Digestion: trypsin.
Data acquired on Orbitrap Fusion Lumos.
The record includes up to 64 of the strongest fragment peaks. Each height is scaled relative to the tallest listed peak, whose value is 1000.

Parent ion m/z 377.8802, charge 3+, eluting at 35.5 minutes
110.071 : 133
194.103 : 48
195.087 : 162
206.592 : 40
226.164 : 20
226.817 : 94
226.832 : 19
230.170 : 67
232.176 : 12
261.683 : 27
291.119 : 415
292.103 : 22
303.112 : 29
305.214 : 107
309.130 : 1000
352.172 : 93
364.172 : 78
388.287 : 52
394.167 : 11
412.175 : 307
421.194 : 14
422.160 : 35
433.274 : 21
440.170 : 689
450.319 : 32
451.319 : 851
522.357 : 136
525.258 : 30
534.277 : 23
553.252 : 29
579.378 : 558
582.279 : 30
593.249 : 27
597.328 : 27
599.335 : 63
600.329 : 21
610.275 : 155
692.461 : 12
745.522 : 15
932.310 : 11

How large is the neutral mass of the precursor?
Mass (neutral) 1130.619 Da, computed as (m/z − 1.00728) × 3.

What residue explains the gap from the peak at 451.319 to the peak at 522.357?
For a gap of 71.038, the match is alanine (A), with residue mass 71.037.

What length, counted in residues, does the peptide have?
Residue count: 8.

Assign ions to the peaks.
451.319 → y1
226.164 → y1²⁺
522.357 → y2
261.683 → y2²⁺
579.378 → y3
692.461 → y4
195.087 → b2
309.130 → b3
440.170 → b4
553.252 → b5
610.275 → b6
291.119 → b3-H2O
292.103 → b3-NH3
422.160 → b4-H2O
593.249 → b6-NH3
412.175 → a4
525.258 → a5
582.279 → a6
303.112 → internal-GNM
110.071 → immonium H
305.214 → intact tag

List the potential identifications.
HGNMLGAK(+304.21), probability 99%

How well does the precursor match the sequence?
The m/z should be 377.8803 in theory, so the error is -0.3 ppm.

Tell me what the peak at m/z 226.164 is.
The signal at m/z 226.164 is annotated y1²⁺: the last residue (K), charge 2+.

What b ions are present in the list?
b2, b3, b4, b5 and b6.